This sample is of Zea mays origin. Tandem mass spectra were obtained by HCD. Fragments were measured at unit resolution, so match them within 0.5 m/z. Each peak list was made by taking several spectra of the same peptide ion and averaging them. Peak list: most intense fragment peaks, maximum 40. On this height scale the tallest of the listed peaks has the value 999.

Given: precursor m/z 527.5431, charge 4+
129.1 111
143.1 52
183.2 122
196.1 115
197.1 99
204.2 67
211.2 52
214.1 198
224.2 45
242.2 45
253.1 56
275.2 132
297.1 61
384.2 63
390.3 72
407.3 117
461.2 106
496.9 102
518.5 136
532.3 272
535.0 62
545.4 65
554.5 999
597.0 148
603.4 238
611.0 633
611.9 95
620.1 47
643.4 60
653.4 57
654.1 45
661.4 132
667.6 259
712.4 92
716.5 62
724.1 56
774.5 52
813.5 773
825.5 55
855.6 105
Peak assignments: [(554.5, "b10++"), (611.0, "b11++"), (532.3, "y6"), (667.6, "b12++"), (661.4, "y7"), (275.2, "y3"), (129.1, "a1 or y1-H2O"), (461.2, "y5"), (855.6, "b8"), (496.9, "b9++"), (390.3, "y4"), (204.2, "y2"), (545.4, "b10-H2O++"), (384.2, "b3"), (643.4, "y7-H2O"), (724.1, "b13++"), (143.1, "b2++"), (774.5, "y8"), (242.2, "b4++")]
Peptide call: RQVVTGTLHDLILEAADAGK (99%)
Molecular formula: C91H155N27O30
Theoretical neutral mass: 2106.1433 Da
Explained intensity: 56%
Backbone bonds with an ion: 14 of 19